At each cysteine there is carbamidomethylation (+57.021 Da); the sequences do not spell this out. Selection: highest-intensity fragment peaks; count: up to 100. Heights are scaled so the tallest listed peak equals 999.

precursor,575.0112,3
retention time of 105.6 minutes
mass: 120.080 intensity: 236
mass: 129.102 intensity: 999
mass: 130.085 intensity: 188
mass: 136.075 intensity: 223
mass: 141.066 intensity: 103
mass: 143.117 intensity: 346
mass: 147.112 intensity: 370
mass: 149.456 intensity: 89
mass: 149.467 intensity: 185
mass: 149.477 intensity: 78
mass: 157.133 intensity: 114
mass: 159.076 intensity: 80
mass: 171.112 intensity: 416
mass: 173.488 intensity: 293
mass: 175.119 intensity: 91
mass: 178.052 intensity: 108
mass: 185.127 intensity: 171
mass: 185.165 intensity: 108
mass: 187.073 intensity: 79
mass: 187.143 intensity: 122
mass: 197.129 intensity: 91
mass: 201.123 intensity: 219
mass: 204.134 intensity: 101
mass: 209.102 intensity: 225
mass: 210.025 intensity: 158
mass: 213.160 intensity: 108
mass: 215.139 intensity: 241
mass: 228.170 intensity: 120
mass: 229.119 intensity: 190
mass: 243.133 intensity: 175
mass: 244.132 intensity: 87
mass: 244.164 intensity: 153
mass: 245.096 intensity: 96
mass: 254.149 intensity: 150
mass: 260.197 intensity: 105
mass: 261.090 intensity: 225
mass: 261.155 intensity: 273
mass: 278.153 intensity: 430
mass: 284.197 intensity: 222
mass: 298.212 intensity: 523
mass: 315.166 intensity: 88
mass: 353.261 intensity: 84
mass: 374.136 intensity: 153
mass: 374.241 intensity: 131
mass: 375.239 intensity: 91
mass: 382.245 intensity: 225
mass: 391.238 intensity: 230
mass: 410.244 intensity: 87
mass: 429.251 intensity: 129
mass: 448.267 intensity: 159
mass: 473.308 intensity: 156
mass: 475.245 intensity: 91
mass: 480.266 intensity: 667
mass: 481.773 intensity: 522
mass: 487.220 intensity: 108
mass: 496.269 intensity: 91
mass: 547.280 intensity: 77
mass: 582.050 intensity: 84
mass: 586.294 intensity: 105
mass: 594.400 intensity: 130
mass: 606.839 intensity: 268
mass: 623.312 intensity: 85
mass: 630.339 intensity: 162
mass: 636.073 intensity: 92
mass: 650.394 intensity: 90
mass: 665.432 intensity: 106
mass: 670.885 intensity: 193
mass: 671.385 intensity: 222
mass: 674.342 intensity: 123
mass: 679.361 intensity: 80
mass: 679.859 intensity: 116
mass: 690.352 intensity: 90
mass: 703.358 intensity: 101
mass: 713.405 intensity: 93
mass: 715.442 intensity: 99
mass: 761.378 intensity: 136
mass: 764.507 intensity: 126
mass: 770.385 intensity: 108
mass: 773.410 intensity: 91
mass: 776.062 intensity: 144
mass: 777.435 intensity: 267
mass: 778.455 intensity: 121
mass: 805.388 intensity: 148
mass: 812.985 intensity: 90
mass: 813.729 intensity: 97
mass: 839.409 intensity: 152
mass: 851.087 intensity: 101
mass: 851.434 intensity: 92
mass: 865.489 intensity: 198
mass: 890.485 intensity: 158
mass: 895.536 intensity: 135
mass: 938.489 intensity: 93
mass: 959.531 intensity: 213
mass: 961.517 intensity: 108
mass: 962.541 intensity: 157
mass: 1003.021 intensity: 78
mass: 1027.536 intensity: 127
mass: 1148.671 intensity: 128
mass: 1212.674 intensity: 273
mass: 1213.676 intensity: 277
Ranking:
  VAIVKPGVPM(+15.99)EIVLNK (confident)
Chemical formula: C79H139N19O21S
Precursor error: +0.2 ppm
Bond coverage: 11 of 15
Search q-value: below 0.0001
From protein: Hypoxia up-regulated protein 1 (Hyou1, Q9JKR6)
Residues: 47-62
Precursor neutral mass: 1722.012 Da
Order not shown by the fragments: V1-A2, P6-G7, P9-M10, E11-I12
Ion assignments: 129.102 -> y_1-H2O | 480.266 -> y_8 2+ | 171.112 -> b_2 | 147.112 -> y_1 | 143.117 -> a_2 | 1213.676 -> y_11 13C | 261.155 -> y_2 | 1212.674 -> y_11 | 606.839 -> y_11 2+ | 382.245 -> internal VKPG | 671.385 -> y_12 2+ 13C | 284.197 -> b_3 | 959.531 -> y_8 | 670.885 -> y_12 2+ | 130.085 -> y_1-NH3 | 448.267 -> y_8-CH4SO 2+ | 473.308 -> y_4 | 374.136 -> internal PM(+15.99)E | 254.149 -> internal PGV | 374.241 -> y_3 | 1148.671 -> y_11-CH4SO | 764.507 -> b_8 | 487.220 -> internal PM(+15.99)EI | 665.432 -> b_7 | 586.294 -> internal PM(+15.99)EIV | 715.442 -> y_6 | 244.132 -> y_2-NH3

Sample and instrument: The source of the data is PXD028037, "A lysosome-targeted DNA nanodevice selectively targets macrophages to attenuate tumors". Organism: Mus musculus. The protein sample was treated with trypsin for digestion. MS instrument: Orbitrap Fusion Lumos | fragmentation: HCD.